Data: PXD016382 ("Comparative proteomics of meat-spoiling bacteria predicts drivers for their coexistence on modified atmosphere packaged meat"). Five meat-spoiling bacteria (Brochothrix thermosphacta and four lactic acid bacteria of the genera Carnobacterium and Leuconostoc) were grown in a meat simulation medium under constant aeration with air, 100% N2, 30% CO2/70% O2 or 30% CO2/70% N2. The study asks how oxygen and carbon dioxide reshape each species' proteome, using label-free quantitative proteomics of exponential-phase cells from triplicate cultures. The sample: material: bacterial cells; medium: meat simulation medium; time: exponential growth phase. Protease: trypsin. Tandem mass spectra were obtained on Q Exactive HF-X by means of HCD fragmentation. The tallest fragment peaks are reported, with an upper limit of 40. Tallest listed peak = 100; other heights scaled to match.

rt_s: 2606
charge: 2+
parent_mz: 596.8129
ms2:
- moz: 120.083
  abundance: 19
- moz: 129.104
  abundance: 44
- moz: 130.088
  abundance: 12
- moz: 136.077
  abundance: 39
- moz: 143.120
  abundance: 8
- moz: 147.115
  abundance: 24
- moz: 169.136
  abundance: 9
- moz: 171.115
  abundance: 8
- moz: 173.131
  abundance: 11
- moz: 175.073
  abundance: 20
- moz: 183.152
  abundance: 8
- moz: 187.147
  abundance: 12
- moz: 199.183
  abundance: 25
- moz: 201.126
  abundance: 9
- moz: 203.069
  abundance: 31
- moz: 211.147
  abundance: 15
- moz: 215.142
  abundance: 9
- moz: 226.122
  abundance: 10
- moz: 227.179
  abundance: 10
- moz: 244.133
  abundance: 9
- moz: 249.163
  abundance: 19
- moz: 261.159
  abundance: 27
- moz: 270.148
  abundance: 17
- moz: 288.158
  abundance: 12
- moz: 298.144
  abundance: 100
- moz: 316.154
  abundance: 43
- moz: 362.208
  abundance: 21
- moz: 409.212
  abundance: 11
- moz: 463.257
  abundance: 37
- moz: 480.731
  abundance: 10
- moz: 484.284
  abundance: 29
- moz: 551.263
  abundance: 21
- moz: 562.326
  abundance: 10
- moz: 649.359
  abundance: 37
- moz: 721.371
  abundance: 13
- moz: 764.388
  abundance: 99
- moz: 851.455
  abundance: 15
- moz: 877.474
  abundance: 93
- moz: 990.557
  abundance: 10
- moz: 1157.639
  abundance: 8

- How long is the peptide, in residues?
  Its length is 11 residues.

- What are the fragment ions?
  147.115 (y1 +K) | 261.159 (y2 +N) | 362.208 (y3 +T) | 463.257 (y4 +T) | 562.326 (y5 +V) | 649.359 (y6 +S) | 764.388 (y7 +D) | 877.474 (y8 +I) | 990.557 (y9 +I) | 203.069 (b2 +DS) | 316.154 (b3 +I) | 129.104 (y1-H2O) | 130.088 (y1-NH3) | 244.133 (y2-NH3) | 298.144 (b3-H2O) | 175.073 (a2) | 288.158 (a3) | 173.131 (internal SI-CO) | 199.183 (internal II-CO) | 201.126 (internal SI) | 227.179 (internal II)

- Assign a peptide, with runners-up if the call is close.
  DSIIDSVTTNK (99%)

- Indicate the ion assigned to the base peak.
  The signal at m/z 298.144 is annotated b3-H2O: the first 3 residues (DSI), charge 1+ after loss of water.